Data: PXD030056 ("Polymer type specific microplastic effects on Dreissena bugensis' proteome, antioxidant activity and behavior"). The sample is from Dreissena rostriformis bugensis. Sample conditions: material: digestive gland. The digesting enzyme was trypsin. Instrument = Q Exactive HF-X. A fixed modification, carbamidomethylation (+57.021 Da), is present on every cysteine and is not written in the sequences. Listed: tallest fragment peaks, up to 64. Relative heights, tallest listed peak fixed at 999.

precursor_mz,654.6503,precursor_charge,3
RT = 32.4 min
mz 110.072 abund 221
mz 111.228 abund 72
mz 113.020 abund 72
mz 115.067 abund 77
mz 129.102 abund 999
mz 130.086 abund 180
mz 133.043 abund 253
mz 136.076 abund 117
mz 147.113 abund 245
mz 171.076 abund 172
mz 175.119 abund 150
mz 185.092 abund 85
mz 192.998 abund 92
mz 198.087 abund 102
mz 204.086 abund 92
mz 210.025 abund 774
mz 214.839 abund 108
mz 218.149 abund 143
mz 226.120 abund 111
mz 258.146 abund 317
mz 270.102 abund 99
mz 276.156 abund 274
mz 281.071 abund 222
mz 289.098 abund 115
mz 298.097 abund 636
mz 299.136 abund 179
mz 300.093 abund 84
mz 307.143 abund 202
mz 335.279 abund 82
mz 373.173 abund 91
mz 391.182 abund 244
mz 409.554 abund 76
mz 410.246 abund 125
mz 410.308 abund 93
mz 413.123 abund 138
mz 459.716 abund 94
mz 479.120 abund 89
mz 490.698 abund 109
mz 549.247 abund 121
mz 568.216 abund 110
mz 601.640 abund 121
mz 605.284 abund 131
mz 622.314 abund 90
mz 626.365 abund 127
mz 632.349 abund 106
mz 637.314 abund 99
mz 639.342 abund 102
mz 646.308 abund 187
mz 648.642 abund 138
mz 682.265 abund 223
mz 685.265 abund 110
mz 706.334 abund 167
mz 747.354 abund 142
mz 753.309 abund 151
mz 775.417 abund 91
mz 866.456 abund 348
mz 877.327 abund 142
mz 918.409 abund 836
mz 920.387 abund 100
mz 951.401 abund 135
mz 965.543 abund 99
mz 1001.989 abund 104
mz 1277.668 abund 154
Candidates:
1) CHDGSKPSQVAYLKDEK, very strong, 99%
Modified residues: only the fixed ones | Elemental formula: C83H132N24O29S | Calculated monoisotopic mass: 1960.9313 Da | Mass error: -1.1 ppm | Share of listed intensity explained: 44% | Source protein: Coronin (DPMN_178952, A0A9D4EDQ1) | Measured neutral mass: 1960.929 Da
Explained peaks:
mz 110.072 abund 221 imm H
mz 111.228 abund 72 ?
mz 113.020 abund 72 ?
mz 115.067 abund 77 ?
mz 129.102 abund 999 y1-H2O
mz 130.086 abund 180 y1-NH3
mz 133.043 abund 253 a1
mz 136.076 abund 117 imm Y
mz 147.113 abund 245 y1
mz 171.076 abund 172 ?
mz 175.119 abund 150 ?
mz 185.092 abund 85 ?
mz 192.998 abund 92 ?
mz 198.087 abund 102 ?
mz 204.086 abund 92 ?
mz 210.025 abund 774 ?
mz 214.839 abund 108 ?
mz 218.149 abund 143 ?
mz 226.120 abund 111 ?
mz 258.146 abund 317 y2-H2O
mz 270.102 abund 99 a2
mz 276.156 abund 274 y2
mz 281.071 abund 222 ?
mz 289.098 abund 115 ?
mz 298.097 abund 636 b2
mz 299.136 abund 179 ?
mz 300.093 abund 84 ?
mz 307.143 abund 202 ?
mz 335.279 abund 82 ?
mz 373.173 abund 91 y3-H2O
mz 391.182 abund 244 y3
mz 409.554 abund 76 ?
mz 410.246 abund 125 ?
mz 410.308 abund 93 ?
mz 413.123 abund 138 b3
mz 459.716 abund 94 ?
mz 479.120 abund 89 ?
mz 490.698 abund 109 b9-NH3²⁺
mz 549.247 abund 121 ?
mz 568.216 abund 110 ?
mz 601.640 abund 121 ?
mz 605.284 abund 131 ?
mz 622.314 abund 90 ?
mz 626.365 abund 127 ?
mz 632.349 abund 106 y5
mz 637.314 abund 99 ?
mz 639.342 abund 102 y11²⁺
mz 646.308 abund 187 ?
mz 648.642 abund 138 prec-H2O³⁺
mz 682.265 abund 223 ?
mz 685.265 abund 110 b6
mz 706.334 abund 167 ?
mz 747.354 abund 142 ?
mz 753.309 abund 151 ?
mz 775.417 abund 91 y14²⁺
mz 866.456 abund 348 y7
mz 877.327 abund 142 ?
mz 918.409 abund 836 ?
mz 920.387 abund 100 ?
mz 951.401 abund 135 ?
mz 965.543 abund 99 y8
mz 1001.989 abund 104 ?
mz 1277.668 abund 154 y11